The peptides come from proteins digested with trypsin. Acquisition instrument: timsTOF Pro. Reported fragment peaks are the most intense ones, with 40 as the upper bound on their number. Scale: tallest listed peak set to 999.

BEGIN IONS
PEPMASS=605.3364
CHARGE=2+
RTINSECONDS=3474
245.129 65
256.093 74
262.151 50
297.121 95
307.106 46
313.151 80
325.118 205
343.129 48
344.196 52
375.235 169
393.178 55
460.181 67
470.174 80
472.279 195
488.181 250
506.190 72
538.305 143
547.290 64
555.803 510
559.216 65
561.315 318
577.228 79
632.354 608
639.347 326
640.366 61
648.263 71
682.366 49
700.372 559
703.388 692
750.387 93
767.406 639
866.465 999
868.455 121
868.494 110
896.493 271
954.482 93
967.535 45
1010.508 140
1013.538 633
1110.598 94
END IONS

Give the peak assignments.
375.24 (y3 +SLR) | 538.31 (y4 +Y) | 639.35 (y5 +T) | 767.41 (y6 +Q) | 866.47 (y7 +V) | 1013.54 (y8 +F) | 1110.60 (y9 +P) | 555.80 (y9²⁺) | 344.20 (b3 +VPF) | 750.39 (y6-NH3) | 547.29 (y9-NH3²⁺) | 245.13 (PF internal) | 393.18 (QTY internal)

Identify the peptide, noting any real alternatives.
VPFVQTYSLR
Posterior probability: 0.99

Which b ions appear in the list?
b3.

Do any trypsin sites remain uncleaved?
Zero missed sites.